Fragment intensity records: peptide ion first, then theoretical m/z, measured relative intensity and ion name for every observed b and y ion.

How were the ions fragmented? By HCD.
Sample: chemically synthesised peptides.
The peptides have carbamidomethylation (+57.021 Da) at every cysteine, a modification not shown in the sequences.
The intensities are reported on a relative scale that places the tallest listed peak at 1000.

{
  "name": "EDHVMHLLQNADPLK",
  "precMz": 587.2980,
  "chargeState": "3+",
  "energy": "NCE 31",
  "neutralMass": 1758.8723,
  "mz": [147.113, 245.077, 260.197, 357.250, 375.155, 382.136, 393.211, 431.697, 449.753, 472.277, 481.204, 488.239, 552.269, 574.825, 609.290, 612.245, 640.345, 644.809, 657.357, 689.879, 702.322, 749.304, 750.849, 758.409, 785.415, 862.388, 898.499, 975.472, 1011.583, 1403.637],
  "intensity": [446, 40, 168, 1000, 246, 108, 16, 221, 22, 98, 89, 101, 106, 56, 83, 83, 70, 65, 238, 80, 354, 247, 25, 35, 303, 118, 260, 81, 72, 36],
  "annotation": ["y1", "b2", "y2", "y3", "b6++", "b3", "y7++", "b7++", "y8++", "y4", "b4", "b8++", "b9++", "y10++", "b10++", "b5", "y11++", "b11++", "y6", "y12++", "b12++", "b6", "b13++", "y13++", "y7", "b7", "y8", "b8", "y9", "b12"]
}

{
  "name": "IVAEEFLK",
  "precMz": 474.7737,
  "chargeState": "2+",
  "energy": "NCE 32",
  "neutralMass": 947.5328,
  "mz": [147.113, 213.160, 260.197, 284.197, 407.265, 413.239, 418.232, 536.308, 542.282, 665.350, 689.350, 736.388, 802.435, 835.456],
  "intensity": [61, 215, 130, 12, 128, 4, 5, 121, 7, 96, 11, 1000, 2, 286],
  "annotation": ["y1", "b2", "y2", "b3", "y3", "b4", "y7++", "y4", "b5", "y5", "b6", "y6", "b7", "y7"]
}

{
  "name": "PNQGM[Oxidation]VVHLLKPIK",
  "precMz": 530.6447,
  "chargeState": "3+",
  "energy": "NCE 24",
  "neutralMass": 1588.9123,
  "mz": [147.113, 212.103, 340.162, 357.250, 424.789, 440.211, 496.753, 598.429, 625.886, 643.287, 689.916, 711.513, 722.411, 742.355, 746.937, 848.572],
  "intensity": [392, 671, 187, 224, 222, 361, 157, 165, 534, 80, 978, 244, 539, 87, 1000, 233],
  "annotation": ["y1", "b2", "b3", "y3", "y7++", "b8++", "b9++", "y5", "y11++", "b6", "y12++", "y6", "b13++", "b7", "y13++", "y7"]
}

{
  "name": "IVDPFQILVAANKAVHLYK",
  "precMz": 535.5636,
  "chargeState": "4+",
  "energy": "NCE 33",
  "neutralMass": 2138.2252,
  "mz": [147.113, 213.160, 310.176, 328.187, 423.260, 425.239, 486.785, 522.303, 523.315, 557.822, 560.319, 572.308, 604.689, 607.356, 659.388, 663.898, 700.366, 720.440, 730.425, 784.470, 813.451, 858.004, 858.520, 858.993, 906.530, 972.562, 1043.600, 1114.637, 1213.705],
  "intensity": [275, 533, 573, 127, 273, 201, 113, 194, 59, 681, 195, 199, 352, 1000, 78, 670, 403, 528, 294, 311, 322, 180, 384, 170, 79, 169, 160, 274, 58],
  "annotation": ["y1", "b2", "y2", "b3", "y3", "b4", "y8++", "y9++", "y14+++", "y10++", "y4", "b5", "y16+++", "y11++", "y5", "y12++", "b6", "y13++", "y6", "y14++", "b7", "y15++", "y7", "b16++", "y16++", "y8", "y9", "y10", "y11"]
}

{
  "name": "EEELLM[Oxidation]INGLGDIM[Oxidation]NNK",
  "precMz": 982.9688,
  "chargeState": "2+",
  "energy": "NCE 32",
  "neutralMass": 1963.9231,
  "mz": [147.113, 259.092, 261.156, 375.199, 388.135, 501.219, 522.234, 614.303, 635.318, 750.345, 761.339, 807.367, 920.451, 977.472, 1091.515, 1204.599, 1351.634, 1464.719],
  "intensity": [53, 520, 206, 370, 1000, 484, 584, 279, 475, 159, 330, 807, 186, 713, 998, 589, 341, 110],
  "annotation": ["y1", "b2", "y2", "y3", "b3", "b4", "y4", "b5", "y5", "y6", "b6", "y7", "y8", "y9", "y10", "y11", "y12", "y13"]
}

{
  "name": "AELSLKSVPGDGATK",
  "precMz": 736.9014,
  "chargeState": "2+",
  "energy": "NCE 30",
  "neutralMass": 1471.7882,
  "mz": [147.113, 201.087, 248.160, 314.171, 319.198, 376.219, 401.203, 480.261, 491.246, 514.287, 536.803, 548.267, 580.320, 636.862, 642.382, 645.320, 663.849, 701.383, 729.414, 744.389, 828.483, 831.421, 959.516, 1072.600, 1097.584, 1159.632, 1225.642, 1272.716, 1326.690],
  "intensity": [102, 278, 156, 148, 14, 288, 210, 73, 15, 73, 23, 39, 200, 361, 56, 1000, 14, 57, 139, 176, 189, 608, 439, 121, 91, 147, 43, 22, 45],
  "annotation": ["y1", "b2", "y2", "b3", "y3", "y4", "b4", "y10++", "y5", "b5", "y11++", "y6", "y12++", "y13++", "b6", "y7", "b14++", "y14++", "b7", "y8", "b8", "y9", "y10", "y11", "b11", "y12", "b13", "y13", "b14"]
}

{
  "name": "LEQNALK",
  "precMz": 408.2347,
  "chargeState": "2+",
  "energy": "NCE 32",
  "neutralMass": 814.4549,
  "mz": [147.113, 243.134, 260.197, 445.277, 573.336, 702.378],
  "intensity": [1000, 48, 122, 35, 208, 466],
  "annotation": ["y1", "b2", "y2", "y4", "y5", "y6"]
}

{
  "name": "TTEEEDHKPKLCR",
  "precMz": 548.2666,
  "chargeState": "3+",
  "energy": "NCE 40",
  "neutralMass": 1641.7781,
  "mz": [175.119, 203.103, 335.150, 337.194, 401.242, 448.234, 469.771, 527.285, 576.329, 591.806, 656.327, 673.381, 720.849, 771.372, 801.476],
  "intensity": [49, 156, 43, 48, 60, 45, 249, 90, 75, 60, 216, 1000, 302, 100, 137],
  "annotation": ["y1", "b2", "y2", "y5++", "y6++", "y3", "y7++", "y8++", "y4", "y9++", "y10++", "y5", "y11++", "y12++", "y6"]
}

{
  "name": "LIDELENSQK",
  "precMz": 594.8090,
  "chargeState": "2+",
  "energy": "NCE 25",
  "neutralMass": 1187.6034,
  "mz": [147.113, 227.175, 275.171, 342.202, 359.690, 362.203, 471.245, 476.246, 481.725, 538.267, 584.329, 605.289, 713.372, 718.373, 827.415, 847.416, 914.447, 962.443, 1042.505, 1075.527],
  "intensity": [19, 278, 13, 75, 2, 31, 71, 61, 13, 33, 24, 130, 12, 119, 6, 104, 5, 1000, 6, 70],
  "annotation": ["y1", "b2", "y2", "b3", "y6++", "y3", "b4", "y4", "y8++", "y9++", "b5", "y5", "b6", "y6", "b7", "y7", "b8", "y8", "b9", "y9"]
}

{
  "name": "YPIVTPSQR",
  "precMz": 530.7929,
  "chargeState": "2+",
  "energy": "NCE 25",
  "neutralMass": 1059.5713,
  "mz": [175.119, 244.135, 261.123, 294.659, 303.178, 344.193, 374.207, 390.210, 400.735, 449.261, 473.276, 487.262, 574.324, 588.310, 671.376, 687.378, 758.408, 800.462, 886.467, 897.515],
  "intensity": [13, 4, 292, 16, 2, 2, 192, 7, 28, 1000, 147, 286, 51, 513, 1, 510, 1, 344, 3, 50],
  "annotation": ["y1", "y4++", "b2", "y5++", "y2", "y6++", "b3", "y3", "y7++", "y8++", "b4", "y4", "b5", "y5", "b6", "y6", "b7", "y7", "b8", "y8"]
}

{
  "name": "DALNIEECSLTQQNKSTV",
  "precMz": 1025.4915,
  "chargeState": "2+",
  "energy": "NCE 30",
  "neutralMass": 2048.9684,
  "mz": [187.071, 219.134, 300.155, 414.198, 434.261, 527.282, 548.304, 656.325, 676.362, 785.368, 804.421, 905.469, 945.398, 1018.553, 1105.585, 1265.615, 1394.658, 1523.701],
  "intensity": [341, 75, 507, 1000, 271, 518, 295, 122, 248, 137, 181, 345, 72, 140, 199, 189, 160, 161],
  "annotation": ["b2", "y2", "b3", "b4", "y4", "b5", "y5", "b6", "y6", "b7", "y7", "y8", "b8", "y9", "y10", "y11", "y12", "y13"]
}

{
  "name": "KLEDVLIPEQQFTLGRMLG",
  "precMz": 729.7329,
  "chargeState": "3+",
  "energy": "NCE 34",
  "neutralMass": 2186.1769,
  "mz": [189.123, 242.186, 320.164, 323.689, 371.229, 476.265, 486.256, 511.776, 533.286, 575.805, 585.324, 646.370, 688.853, 698.408, 720.890, 745.395, 747.418, 811.492, 894.487, 934.517, 1000.038, 1022.545, 1037.588, 1150.604, 1165.646, 1279.646, 1293.705, 1376.699],
  "intensity": [161, 58, 35, 15, 88, 82, 143, 8, 622, 16, 256, 398, 207, 566, 21, 17, 722, 1000, 480, 31, 15, 195, 69, 74, 41, 28, 19, 24],
  "annotation": ["y2", "b2", "y3", "y6++", "b3", "y4", "b4", "y9++", "y5", "y10++", "b5", "y6", "y12++", "b6", "b12++", "y13++", "y7", "b7", "y8", "b16++", "b17++", "y9", "b9", "y10", "b10", "y11", "b11", "y12"]
}

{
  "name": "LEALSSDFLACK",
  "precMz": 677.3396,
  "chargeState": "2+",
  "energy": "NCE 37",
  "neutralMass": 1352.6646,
  "mz": [147.113, 243.134, 307.143, 314.171, 378.181, 491.265, 638.333, 753.360, 840.392, 927.424, 1040.508, 1111.545],
  "intensity": [274, 1000, 395, 505, 372, 149, 133, 62, 124, 319, 82, 117],
  "annotation": ["y1", "b2", "y2", "b3", "y3", "y4", "y5", "y6", "y7", "y8", "y9", "y10"]
}

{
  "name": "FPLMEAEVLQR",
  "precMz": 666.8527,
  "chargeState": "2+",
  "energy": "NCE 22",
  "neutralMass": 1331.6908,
  "mz": [175.119, 245.128, 303.178, 358.208, 358.213, 416.262, 488.250, 489.253, 515.330, 544.792, 593.318, 618.296, 644.373, 689.333, 715.410, 818.375, 844.452, 917.444, 975.493, 1030.528, 1088.577, 1158.586, 1185.630],
  "intensity": [79, 319, 101, 272, 272, 132, 13, 200, 126, 108, 1000, 189, 190, 79, 359, 71, 462, 68, 423, 32, 337, 29, 25],
  "annotation": ["y1", "b2", "y2", "y6++", "b3", "y3", "y8++", "b4", "y4", "y9++", "y10++", "b5", "y5", "b6", "y6", "b7", "y7", "b8", "y8", "b9", "y9", "b10", "y10"]
}